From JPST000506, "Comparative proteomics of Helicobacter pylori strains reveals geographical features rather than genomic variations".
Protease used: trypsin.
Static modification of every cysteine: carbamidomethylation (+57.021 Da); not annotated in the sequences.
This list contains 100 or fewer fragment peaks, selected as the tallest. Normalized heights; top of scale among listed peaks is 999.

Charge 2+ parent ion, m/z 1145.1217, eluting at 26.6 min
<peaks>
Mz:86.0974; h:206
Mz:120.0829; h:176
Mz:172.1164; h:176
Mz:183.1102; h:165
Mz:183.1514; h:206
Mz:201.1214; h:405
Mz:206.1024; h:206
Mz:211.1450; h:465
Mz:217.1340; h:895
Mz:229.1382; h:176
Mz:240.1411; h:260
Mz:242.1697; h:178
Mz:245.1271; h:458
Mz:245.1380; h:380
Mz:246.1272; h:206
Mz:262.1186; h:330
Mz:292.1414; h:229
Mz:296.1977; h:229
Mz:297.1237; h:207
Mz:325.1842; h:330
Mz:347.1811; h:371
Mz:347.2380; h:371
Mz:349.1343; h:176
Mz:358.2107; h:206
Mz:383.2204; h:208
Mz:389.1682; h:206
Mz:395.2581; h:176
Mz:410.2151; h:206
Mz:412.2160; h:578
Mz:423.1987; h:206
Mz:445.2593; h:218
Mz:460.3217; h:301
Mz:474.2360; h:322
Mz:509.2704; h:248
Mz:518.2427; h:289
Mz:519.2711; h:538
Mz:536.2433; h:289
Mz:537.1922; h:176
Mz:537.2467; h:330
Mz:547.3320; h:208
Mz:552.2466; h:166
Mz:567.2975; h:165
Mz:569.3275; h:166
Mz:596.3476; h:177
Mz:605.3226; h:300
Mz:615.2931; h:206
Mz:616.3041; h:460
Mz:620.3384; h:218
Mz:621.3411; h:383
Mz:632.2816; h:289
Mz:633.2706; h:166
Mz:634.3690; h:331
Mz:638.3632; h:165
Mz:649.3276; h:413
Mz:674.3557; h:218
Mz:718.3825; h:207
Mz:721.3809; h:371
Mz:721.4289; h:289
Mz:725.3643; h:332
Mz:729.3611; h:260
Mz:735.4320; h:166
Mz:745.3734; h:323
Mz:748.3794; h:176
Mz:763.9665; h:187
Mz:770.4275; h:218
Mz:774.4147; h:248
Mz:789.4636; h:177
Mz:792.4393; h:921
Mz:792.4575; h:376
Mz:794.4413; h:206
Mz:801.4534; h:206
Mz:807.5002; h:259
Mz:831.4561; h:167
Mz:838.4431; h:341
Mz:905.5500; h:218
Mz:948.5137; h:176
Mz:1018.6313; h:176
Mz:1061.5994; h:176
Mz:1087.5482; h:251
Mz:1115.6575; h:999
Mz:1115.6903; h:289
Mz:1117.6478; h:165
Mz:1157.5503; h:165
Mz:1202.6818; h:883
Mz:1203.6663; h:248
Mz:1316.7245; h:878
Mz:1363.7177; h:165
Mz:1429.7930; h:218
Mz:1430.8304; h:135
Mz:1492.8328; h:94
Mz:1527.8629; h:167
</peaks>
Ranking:
* MILSGFNPLNSPLIASSSLSLK	fairly confident, 90%
Modified residues: none; Calculated monoisotopic mass: 2288.2450 Da; Precursor mass error: -7.1 ppm; Share of listed intensity explained: 34%; Bonds covered: 10 of 21
Ions assigned: 86.0974 immonium L/I | 120.0829 immonium F | 217.1340 a2 | 245.1271 b2 | 325.1842 internal NPL | 358.2107 b3 | 395.2581 internal PLIA | 412.2160 internal PLNS | 547.3320 y5 | 634.3690 y6 | 649.3276 b6 | 745.3734 b7-H2O | 774.4147 y8-H2O | 792.4393 y8 | 1087.5482 b10 | 1115.6575 y11 | 1157.5503 b11-NH3 | 1202.6818 y12 | 1316.7245 y13 | 1429.7930 y14